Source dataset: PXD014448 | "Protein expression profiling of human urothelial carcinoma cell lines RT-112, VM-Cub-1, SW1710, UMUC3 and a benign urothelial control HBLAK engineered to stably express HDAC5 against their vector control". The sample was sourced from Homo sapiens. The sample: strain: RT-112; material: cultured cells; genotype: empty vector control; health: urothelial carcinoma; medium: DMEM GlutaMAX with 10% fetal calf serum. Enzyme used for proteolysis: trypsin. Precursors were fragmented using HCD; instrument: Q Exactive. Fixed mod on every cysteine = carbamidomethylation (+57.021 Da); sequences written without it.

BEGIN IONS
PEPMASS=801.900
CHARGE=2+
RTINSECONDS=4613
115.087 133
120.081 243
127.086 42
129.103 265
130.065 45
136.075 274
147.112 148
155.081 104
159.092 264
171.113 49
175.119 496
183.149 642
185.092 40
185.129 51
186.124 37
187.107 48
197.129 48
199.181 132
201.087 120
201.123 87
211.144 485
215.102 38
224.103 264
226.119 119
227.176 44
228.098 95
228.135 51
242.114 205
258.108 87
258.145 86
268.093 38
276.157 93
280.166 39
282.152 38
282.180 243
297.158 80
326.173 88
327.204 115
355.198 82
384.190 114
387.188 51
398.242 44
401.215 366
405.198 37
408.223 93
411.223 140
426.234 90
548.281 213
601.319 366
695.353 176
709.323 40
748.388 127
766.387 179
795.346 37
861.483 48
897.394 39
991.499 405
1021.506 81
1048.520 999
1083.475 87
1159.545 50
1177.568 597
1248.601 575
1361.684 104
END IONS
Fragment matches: y1 (175.119), y3 (401.215), y4 (548.281), y5 (695.353), y6 (766.387), y8 (991.499), y9 (1048.520), y10 (1177.568), y11 (1248.601), y12 (1361.684), b3 (242.114), b4 (355.198), b5 (426.234), y3-NH3 (384.190), y10-H2O (1159.545), b3-H2O (224.103), b5-H2O (408.223), a4 (327.204), a5 (398.242), internal GP-CO (127.086), internal GP (155.081), internal PL-CO (183.149), internal SP (185.092), internal LA (185.129), internal AE (201.087), internal PL (211.144), internal PQ (226.119), internal AEG (258.108), internal PLA (282.180), internal PQA (297.158), internal PLAE (411.223), F immonium (120.081)
ID: GSPLAEGPQAFFPER - very high
Molecular formula: C73H107N19O22; Calculated mass: 1601.7838 Da; Share of listed intensity explained: 71%; Source protein: RelA-associated inhibitor (PPP1R13L, Q8WUF5); Residues: 186-200; Organism: Homo sapiens; Stretches of unproven order: G1-P3, P8-Q9, P13-E14